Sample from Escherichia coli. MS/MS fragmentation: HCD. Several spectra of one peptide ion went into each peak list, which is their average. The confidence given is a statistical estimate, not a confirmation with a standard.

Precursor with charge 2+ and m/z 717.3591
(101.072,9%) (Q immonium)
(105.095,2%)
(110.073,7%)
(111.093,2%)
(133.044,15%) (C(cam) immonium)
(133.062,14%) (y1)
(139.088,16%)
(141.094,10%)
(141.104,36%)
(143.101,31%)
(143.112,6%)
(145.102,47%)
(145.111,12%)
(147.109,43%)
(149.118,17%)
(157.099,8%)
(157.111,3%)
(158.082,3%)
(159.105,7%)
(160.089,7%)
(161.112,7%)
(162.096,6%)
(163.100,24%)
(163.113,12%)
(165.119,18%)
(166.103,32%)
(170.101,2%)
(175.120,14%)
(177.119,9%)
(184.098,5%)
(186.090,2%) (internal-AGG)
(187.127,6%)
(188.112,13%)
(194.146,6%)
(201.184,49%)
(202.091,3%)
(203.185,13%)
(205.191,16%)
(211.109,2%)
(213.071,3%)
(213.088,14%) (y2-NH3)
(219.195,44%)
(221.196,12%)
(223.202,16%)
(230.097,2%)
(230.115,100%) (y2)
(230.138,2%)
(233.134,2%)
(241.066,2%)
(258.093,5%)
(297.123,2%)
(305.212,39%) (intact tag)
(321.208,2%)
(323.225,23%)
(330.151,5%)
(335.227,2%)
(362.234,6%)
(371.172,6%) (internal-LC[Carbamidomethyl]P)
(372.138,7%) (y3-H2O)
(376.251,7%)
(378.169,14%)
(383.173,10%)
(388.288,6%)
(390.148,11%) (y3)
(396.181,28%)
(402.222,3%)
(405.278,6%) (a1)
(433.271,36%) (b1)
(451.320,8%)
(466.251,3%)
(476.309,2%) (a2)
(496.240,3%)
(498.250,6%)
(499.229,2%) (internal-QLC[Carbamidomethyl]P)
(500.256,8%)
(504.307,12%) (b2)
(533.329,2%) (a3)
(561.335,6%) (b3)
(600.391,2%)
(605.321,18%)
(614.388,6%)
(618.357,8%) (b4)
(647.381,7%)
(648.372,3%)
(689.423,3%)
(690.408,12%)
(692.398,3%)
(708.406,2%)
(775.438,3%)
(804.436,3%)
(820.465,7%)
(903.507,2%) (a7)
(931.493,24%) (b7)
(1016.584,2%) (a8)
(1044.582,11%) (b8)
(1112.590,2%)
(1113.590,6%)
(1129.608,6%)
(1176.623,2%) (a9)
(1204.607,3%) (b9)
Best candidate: [iTRAQ8plex]-QAGGGQQLC[Carbamidomethyl]PN [99%]
Molecular formula: C51[13C]7H96N19[15N]O20S
Theoretical neutral mass: 1432.7036 Da
Explained intensity: 29%
Cleavages seen: 8 of 10
Protein: Lipid kinase YegS (yegS, P76407)
Stretches of unproven order: G5-Q7